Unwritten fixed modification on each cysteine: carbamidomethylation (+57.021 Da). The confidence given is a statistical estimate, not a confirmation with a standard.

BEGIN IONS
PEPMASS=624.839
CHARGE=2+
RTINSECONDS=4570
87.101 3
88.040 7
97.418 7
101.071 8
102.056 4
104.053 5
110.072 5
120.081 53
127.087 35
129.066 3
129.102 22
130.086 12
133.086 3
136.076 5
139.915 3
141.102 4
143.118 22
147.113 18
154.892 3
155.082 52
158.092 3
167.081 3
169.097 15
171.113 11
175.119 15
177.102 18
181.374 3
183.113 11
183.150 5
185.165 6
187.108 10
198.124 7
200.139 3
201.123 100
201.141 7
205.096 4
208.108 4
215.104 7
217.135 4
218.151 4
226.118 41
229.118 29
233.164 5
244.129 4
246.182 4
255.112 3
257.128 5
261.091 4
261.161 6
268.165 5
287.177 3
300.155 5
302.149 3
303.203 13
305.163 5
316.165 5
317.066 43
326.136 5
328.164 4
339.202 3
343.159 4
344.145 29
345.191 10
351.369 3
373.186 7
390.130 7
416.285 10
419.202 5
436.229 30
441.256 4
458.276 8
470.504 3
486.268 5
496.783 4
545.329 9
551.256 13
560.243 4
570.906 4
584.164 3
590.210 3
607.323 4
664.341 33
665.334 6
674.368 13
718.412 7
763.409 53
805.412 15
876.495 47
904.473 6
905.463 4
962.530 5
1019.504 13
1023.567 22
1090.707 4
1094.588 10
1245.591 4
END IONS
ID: GPAFLVLDNFR [high]
Formula: C59H89N15O15
Share of listed intensity explained: 42%
Cleavages seen: 8 of 10
Precursor neutral mass: 1247.663 Da
Assigned peaks: 88.040 is immonium D, 120.081 is immonium F, 127.087 is a(2), 155.082 is b(2), 158.092 is y(1)-NH3, 175.119 is y(1), 198.124 is a(3), 208.108 is b(3)-H2O, 226.118 is b(3), 305.163 is y(2)-NH3, 316.165 is int PAF, 343.159 is int LDN, 345.191 is a(4), 373.186 is b(4), 419.202 is y(3)-NH3, 436.229 is y(3), 458.276 is a(5), 486.268 is b(5), 551.256 is y(4), 664.341 is y(5), 763.409 is y(6), 876.495 is y(7), 1023.567 is y(8), 1094.588 is y(9)

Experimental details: The proteins had been digested by trypsin. These are HCD spectra acquired on Q Exactive.